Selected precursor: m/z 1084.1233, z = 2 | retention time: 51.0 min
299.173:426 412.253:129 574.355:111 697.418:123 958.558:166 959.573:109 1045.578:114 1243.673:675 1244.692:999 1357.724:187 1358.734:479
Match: LGQLLTALNPTSPTSVTVQVK
Reliability: probable, 90%
Molecular formula: C96H167N25O31
Calculated monoisotopic mass: 2166.2260 Da
Error: +2.8 ppm
Share of listed intensity explained: 55%
Backbone bonds with an ion: 8 of 20
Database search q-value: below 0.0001
Organism: Amycolatopsis mediterranei
Peak annotations:
- y(5), 574.355
- y(9), 958.558
- y(10), 1045.578
- y(12), 1243.673
- y(13), 1357.724
- b(3), 299.173
- b(4), 412.253
- b(7), 697.418

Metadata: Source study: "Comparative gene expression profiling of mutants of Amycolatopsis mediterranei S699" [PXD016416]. The sample was sourced from Amycolatopsis mediterranei S699. Sample details: material: cells. Digestion was done with trypsin. MS instrument: Q Exactive.